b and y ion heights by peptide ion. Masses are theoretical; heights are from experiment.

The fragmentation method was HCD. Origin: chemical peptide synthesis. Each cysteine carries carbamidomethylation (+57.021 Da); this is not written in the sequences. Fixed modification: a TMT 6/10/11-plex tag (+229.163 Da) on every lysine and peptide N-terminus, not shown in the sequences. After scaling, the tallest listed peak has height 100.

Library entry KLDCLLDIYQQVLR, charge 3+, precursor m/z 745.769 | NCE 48
175.119 36 = y1
288.203 7 = y2
294.218 10 = b1 2+
350.760 7 = b2 2+
387.271 6 = y3
408.273 100 = b3 2+
488.289 30 = b4 2+
515.330 6 = y4
544.831 15 = b5 2+
601.373 8 = b6 2+
643.389 7 = y5
658.886 70 = b7 2+
715.428 4 = b8 2+
806.452 9 = y6
815.539 8 = b3
919.536 21 = y7
975.570 2 = b4
1034.563 8 = y8
1088.654 2 = b5
1147.647 4 = y9
1260.731 1 = y10
1316.765 4 = b7
1420.762 3 = y11

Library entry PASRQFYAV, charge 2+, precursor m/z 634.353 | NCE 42
118.086 31 = y1
189.123 48 = y2
321.200 100 = b4 2+
352.187 5 = y3
385.230 45 = b5 2+
398.260 83 = b2
458.764 43 = b6 2+
485.292 62 = b3
540.295 52 = b7 2+
575.814 17 = b8 2+
641.393 57 = b4
783.415 10 = y6
870.447 14 = y7
916.520 12 = b6
941.484 29 = y8

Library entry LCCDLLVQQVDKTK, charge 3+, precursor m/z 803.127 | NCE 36
343.254 32 = b1
376.276 38 = y1
417.794 100 = y3 2+
475.308 13 = y4 2+
477.323 24 = y2
503.285 16 = b2
524.842 11 = y5 2+
588.871 15 = y6 2+
652.901 20 = y7 2+
663.316 8 = b3
702.435 22 = y8 2+
758.977 11 = y9 2+
778.343 95 = b4
815.519 28 = y10 2+
834.581 34 = y3
873.032 7 = y11 2+
891.427 68 = b5
949.608 38 = y4
953.048 8 = y12 2+
966.028 11 = b12 2+
1004.511 75 = b6
1016.552 6 = b13 2+
1033.063 19 = y13 2+
1048.677 23 = y5
1103.579 50 = b7
1176.735 20 = y6
1231.638 17 = b8
1304.794 21 = y7
1359.696 9 = b9
1403.862 16 = y8
1458.765 5 = b10
1516.946 6 = y9
1573.792 19 = b11

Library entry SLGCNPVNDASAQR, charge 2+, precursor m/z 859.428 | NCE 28
175.119 22 = y1
303.178 4 = y2
317.202 25 = b1
374.215 4 = y3
430.286 24 = b2
461.247 6 = y4
487.308 10 = b3
532.284 100 = y5
647.338 14 = b4
701.331 2 = y13 2+
761.381 44 = b5
860.422 32 = y8
957.503 29 = b7
1071.545 9 = b8
1186.572 26 = b9
1231.548 3 = y11
1257.609 2 = b10
1288.570 8 = y12
1401.654 3 = y13
1415.679 1 = b12
1543.737 2 = b13

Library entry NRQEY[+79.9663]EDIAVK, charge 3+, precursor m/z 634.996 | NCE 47
250.661 23 = b2 2+
314.690 11 = b3 2+
344.213 16 = b1
376.276 100 = y1
379.211 43 = b4 2+
475.344 51 = y2
500.314 19 = b2
500.726 12 = b5 2+
546.381 52 = y3
565.247 18 = b6 2+
622.761 84 = b7 2+
628.373 3 = b3
659.465 16 = y4
679.303 3 = b8 2+
714.822 2 = b9 2+
757.415 4 = b4
774.492 5 = y5
1129.488 2 = b6
1244.515 10 = b7

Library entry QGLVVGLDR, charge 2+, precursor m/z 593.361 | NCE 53
175.119 100 = y1
290.146 6 = y2
358.229 36 = b1
403.230 2 = y3
415.250 83 = b2
460.251 6 = y4
528.334 67 = b3
559.320 5 = y5
627.403 24 = b4
726.471 2 = b5
783.493 1 = b6
828.494 2 = y8